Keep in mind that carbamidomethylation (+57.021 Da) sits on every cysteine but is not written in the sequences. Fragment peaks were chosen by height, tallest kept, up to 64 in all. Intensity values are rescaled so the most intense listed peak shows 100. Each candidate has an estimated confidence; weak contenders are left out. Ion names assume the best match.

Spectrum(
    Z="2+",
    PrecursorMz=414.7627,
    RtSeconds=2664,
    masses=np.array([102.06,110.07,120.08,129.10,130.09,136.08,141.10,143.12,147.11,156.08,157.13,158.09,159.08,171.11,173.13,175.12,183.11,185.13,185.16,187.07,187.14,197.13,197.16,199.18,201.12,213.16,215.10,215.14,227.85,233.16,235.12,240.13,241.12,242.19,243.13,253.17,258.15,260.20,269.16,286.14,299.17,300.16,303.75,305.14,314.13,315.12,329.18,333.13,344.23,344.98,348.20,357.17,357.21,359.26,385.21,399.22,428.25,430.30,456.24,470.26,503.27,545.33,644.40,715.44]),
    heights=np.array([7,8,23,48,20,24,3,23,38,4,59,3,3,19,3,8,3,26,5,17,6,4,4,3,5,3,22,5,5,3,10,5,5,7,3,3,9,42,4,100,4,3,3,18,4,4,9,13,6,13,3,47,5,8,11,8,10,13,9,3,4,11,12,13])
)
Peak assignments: {"y1-H2O": 129.10, "y1-NH3": 130.09, "y1": 147.11, "a2": 157.13, "b2": 185.13, "y2-H2O": 242.19, "y2": 260.20, "int AVD": 286.14, "int AVDA": 357.17, "y3": 359.26, "int VDAV": 385.21, "b4": 399.22, "y4": 430.30, "b5": 470.26, "y5": 545.33, "y6": 644.40, "y7": 715.44}
Best match: IAVDAVLK
Reliability: almost certain
Mods: none; Error: -1.0 ppm; Share of listed intensity explained: 56%; Bonds covered: 7 of 7; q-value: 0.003; Source protein: T-complex protein 1 subunit delta (CCT4, Q9VK69); Residues: 179-186; Neutral mass: 827.511 Da; Specificity: one end was not made by the enzyme; Order not fixed by the main ion series: none

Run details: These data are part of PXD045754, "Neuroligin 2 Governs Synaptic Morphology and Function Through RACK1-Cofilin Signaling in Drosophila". The sample originates from Drosophila melanogaster. Sample details: extract: affinity pull-down. Digestion of the proteins employed trypsin. MS2 spectra: HCD, acquired on Q Exactive.